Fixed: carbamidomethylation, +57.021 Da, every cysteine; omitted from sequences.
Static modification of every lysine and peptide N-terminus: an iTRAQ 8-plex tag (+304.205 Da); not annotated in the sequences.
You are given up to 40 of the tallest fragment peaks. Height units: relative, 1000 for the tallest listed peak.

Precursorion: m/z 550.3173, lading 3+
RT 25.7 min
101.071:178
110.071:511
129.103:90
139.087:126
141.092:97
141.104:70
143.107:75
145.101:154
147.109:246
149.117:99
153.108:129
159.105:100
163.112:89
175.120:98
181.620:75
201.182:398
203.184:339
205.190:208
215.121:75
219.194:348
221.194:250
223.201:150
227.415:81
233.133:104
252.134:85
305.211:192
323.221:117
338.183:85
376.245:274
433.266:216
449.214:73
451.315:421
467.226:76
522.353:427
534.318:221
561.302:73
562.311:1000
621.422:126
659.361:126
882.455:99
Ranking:
1. AGEPPGSQVAK (0.99)
Modifications: only the fixed ones | Formula: C58[13C]14H121N19[15N]2O22 | Monoisotopic mass: 1647.9405 Da | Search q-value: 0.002 | Precursor neutral mass: 1647.930 Da
Fragment annotation:
101.071:178 "imm(Q)"
110.071:511 "?"
129.103:90 "?"
139.087:126 "?"
141.092:97 "?"
141.104:70 "?"
143.107:75 "?"
145.101:154 "?"
147.109:246 "?"
149.117:99 "?"
153.108:129 "?"
159.105:100 "?"
163.112:89 "?"
175.120:98 "?"
181.620:75 "?"
201.182:398 "?"
203.184:339 "?"
205.190:208 "?"
215.121:75 "?"
219.194:348 "?"
221.194:250 "?"
223.201:150 "?"
227.415:81 "?"
233.133:104 "?"
252.134:85 "internal-PPG"
305.211:192 "whole tag"
323.221:117 "?"
338.183:85 "?"
376.245:274 "b1"
433.266:216 "b2"
449.214:73 "?"
451.315:421 "y1"
467.226:76 "?"
522.353:427 "y2"
534.318:221 "a3"
561.302:73 "?"
562.311:1000 "b3"
621.422:126 "y3"
659.361:126 "b4"
882.455:99 "b7-H2O"

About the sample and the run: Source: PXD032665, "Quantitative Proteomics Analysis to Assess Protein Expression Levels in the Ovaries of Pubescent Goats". Source organism: Capra hircus. Experimental condition: strain: Anhui white goat; material: ovary; itraq mix: prepubertal and pubertal ovaries. For digestion, trypsin was used. Measurements were performed with Q Exactive HF as the instrument.